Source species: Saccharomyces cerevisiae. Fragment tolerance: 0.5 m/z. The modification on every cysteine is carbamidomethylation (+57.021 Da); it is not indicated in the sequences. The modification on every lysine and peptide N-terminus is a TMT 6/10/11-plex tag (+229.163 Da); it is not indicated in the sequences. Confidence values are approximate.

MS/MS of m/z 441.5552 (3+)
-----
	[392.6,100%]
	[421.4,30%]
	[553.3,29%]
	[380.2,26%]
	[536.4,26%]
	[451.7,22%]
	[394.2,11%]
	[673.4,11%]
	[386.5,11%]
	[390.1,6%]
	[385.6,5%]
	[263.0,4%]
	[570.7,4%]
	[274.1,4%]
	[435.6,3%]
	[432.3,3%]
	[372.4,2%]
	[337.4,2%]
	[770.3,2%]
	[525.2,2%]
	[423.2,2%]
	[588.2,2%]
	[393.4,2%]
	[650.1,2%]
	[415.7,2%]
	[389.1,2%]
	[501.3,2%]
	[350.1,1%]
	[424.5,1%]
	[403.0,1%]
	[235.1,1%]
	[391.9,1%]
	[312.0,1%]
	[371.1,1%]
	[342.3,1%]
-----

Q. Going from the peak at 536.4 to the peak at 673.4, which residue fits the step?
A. The residue matching the gap of 137.0 is histidine (H), residue mass 137.1.

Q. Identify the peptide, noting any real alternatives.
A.
1. CYPHDVRF (confidence 99%)

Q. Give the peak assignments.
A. 421.4 (y3+) | 536.4 (y4+) | 673.4 (y5+) | 337.4 (y5++) | 770.3 (y6+) | 390.1 (b1+) | 553.3 (b2+) | 394.2 (b4++) | 451.7 (b5++)

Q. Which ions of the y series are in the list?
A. y3, y4, y5 and y6.

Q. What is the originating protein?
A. N-terminal acetyltransferase B complex catalytic subunit NAT3 (NAT3, Q06504), residues 188 to 195.